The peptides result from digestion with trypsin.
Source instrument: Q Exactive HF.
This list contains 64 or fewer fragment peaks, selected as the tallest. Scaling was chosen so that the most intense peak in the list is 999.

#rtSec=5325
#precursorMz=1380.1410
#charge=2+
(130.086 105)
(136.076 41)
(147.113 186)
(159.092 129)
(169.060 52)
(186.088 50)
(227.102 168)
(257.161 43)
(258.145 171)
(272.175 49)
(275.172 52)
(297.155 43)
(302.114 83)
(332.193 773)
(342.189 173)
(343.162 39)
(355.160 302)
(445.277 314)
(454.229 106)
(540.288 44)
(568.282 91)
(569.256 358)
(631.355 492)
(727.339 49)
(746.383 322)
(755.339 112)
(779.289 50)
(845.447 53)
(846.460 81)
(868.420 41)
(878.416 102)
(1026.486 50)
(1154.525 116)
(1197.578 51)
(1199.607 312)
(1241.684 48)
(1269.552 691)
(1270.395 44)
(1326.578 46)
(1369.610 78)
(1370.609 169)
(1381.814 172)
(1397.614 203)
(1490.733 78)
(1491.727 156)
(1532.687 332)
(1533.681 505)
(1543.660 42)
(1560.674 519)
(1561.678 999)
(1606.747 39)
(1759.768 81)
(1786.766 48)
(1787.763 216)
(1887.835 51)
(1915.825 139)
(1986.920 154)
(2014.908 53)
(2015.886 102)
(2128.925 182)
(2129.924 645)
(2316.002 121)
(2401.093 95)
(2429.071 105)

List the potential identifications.
GQRPEFYFEDGAYPEQVDWIGQK
P(correct): 0.99
Could also be: none found

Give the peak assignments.
332.193 = y3, 1269.552 = b10, 1560.674 = b13, 1533.681 = a13+i, 631.355 = y5, 569.256 = int PEQVD, 1532.687 = a13, 746.383 = y6, 445.277 = y4, 1199.607 = y10, 355.160 = int PEQ, 1397.614 = b12, 147.113 = y1, 2128.925 = b18, 342.189 = b3, 258.145 = y2-NH3, 227.102 = int PE, 159.092 = Imm-W, 1154.525 = b9, 755.339 = int PEQVDW, 454.229 = int PEQV, 130.086 = y1-NH3, 878.416 = b7, 568.282 = b5, 302.114 = int DW, 1369.610 = a12, 1490.733 = y13, 845.447 = y7, 169.060 = b2-NH3, 275.172 = y2, 186.088 = b2, 1786.766 = b15, 1326.578 = b11, 540.288 = a5, 257.161 = y2-H2O, 1543.660 = b13-NH3, 136.076 = Imm-Y, 343.162 = int QVD

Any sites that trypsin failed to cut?
The peptide contains none.

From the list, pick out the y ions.
y1, y2, y3, y4, y5, y6, y7, y10 and y13.

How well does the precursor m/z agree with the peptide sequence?
A theoretical m/z of 1380.1404 puts the error at +0.4 ppm.